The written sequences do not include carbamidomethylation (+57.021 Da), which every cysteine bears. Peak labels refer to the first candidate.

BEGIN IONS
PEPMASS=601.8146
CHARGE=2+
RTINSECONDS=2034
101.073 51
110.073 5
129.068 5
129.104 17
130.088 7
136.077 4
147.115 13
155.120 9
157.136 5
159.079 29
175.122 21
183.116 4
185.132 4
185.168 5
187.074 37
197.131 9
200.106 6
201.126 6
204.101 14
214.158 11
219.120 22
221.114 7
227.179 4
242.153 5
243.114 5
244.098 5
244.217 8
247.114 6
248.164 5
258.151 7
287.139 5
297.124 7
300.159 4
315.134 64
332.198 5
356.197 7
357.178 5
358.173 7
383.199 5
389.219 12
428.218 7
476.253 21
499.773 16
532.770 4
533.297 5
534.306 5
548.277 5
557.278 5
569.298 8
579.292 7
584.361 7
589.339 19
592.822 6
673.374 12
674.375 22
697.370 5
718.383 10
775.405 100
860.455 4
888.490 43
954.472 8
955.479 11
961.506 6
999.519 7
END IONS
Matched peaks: immonium Q = 101.073 | y1-H2O = 129.104 | y1-NH3 = 130.088 | y1 = 147.115 | a2 = 159.079 | internal-LS-H2O = 183.116 | b2 = 187.074 | internal-AQ = 200.106 | internal-LS = 201.126 | internal-QI-CO = 214.158 | internal-QI = 242.153 | internal-GGQ = 243.114 | y2-NH3 = 258.151 | a3 = 287.139 | b3-H2O = 297.124 | internal-IGE = 300.159 | b3 = 315.134 | y3 = 332.198 | y4 = 389.219 | b4 = 428.218 | y5 = 476.253 | y10-H2O^2+ = 499.773 | y6 = 589.339 | y7 = 718.383 | y8 = 775.405 | y9 = 888.490 | y10-NH3 = 999.519
Match: DAQIGELSGGQK - high
Monoisotopic mass: 1201.5939 Da; Precursor mass error: +17.3 ppm; Share of listed intensity explained: 65%; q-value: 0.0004; Order taken from the database: D1-A2, G10-Q11

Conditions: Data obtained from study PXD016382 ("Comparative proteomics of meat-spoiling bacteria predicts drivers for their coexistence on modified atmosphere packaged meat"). Experimental condition: material: bacterial cells; medium: meat simulation medium; time: exponential growth phase. Digestion protease: trypsin. Instrument: Q Exactive HF-X (fragmentation by HCD).